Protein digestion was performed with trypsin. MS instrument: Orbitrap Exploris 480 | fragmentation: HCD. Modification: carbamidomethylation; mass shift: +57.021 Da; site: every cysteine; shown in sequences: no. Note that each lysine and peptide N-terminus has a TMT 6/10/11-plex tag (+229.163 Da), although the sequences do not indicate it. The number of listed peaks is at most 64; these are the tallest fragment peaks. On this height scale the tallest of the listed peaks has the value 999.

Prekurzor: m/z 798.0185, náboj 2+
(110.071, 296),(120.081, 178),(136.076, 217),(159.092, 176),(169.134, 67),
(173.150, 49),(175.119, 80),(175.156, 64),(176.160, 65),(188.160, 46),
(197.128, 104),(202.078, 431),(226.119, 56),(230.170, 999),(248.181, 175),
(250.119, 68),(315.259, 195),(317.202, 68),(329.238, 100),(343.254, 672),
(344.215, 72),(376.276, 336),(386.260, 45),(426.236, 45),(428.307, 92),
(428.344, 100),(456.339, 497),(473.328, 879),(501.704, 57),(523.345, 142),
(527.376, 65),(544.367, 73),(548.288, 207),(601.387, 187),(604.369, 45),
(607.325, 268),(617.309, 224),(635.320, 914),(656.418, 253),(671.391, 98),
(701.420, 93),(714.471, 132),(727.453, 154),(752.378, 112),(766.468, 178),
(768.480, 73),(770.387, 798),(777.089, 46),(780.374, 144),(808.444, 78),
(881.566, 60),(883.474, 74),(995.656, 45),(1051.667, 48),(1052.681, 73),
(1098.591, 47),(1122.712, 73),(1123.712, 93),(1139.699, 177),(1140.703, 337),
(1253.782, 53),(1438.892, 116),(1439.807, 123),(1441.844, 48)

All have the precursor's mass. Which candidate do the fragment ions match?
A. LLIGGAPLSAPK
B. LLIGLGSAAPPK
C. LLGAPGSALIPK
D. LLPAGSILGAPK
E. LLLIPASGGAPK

D, sequence LLPAGSILGAPK.

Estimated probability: 0.99
Matched peaks: 376.276 y1 | 473.328 y2 | 544.367 y3 | 601.387 y4 | 714.471 y5 | 1139.699 y10 | 343.254 b1 | 456.339 b2 | 768.480 b6 | 881.566 b7 | 1051.667 b9 | 1122.712 b10 | 315.259 a1 | 428.344 a2 | 226.119 internal-PAG | 426.236 internal-PAGSI | 230.170 tag ion | 1123.712 b10 13C